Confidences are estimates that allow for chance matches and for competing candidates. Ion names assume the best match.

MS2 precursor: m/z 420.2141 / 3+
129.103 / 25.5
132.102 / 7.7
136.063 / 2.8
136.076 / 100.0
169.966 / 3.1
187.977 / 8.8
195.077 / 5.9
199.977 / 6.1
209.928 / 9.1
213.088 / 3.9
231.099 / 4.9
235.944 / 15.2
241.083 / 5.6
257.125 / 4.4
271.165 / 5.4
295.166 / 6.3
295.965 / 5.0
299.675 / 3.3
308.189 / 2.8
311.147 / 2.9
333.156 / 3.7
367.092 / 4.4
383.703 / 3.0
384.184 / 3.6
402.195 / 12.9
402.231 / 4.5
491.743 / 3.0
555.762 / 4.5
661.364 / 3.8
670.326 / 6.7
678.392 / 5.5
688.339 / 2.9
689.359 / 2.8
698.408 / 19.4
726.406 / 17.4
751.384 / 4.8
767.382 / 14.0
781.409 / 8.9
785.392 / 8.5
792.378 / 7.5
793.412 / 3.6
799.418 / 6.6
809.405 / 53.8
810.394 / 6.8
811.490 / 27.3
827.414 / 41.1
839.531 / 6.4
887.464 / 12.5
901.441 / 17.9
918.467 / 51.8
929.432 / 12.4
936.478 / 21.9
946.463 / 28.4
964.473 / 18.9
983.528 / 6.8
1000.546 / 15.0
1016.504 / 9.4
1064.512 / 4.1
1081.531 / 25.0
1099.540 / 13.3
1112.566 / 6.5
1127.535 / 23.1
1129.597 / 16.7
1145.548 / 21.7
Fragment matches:
y1: 132.102
y2: 295.166
y7: 1000.546
y8: 1129.597
b6: 827.414
b7: 964.473
b8: 1127.535
y7-NH3: 983.528
y8-NH3: 1112.566
b2-H2O: 241.083
b6-H2O: 809.405
b6-NH3: 810.394
b7-H2O: 946.463
b8-NH3²⁺: 555.762
a2: 231.099
a6: 799.418
a7: 936.478
a8: 1099.540
immonium Y: 136.076
Proposed sequence: EEQRQRHYL (prob. 0.98)
Mods: none
Calculated mass: 1257.6214 Da
Precursor mass error: -0.8 ppm
Share of listed intensity explained: 47%
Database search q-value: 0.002
Order taken from the database: Q3-R6

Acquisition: The sample was sourced from Homo sapiens. Sample details: material: lung tumor tissue; clinical group: non-small cell lung carcinoma; extract: MHC class I immunoprecipitation (W6/32), eluted peptides. Prep note: protease digestion skipped. MS instrument: orbitrap.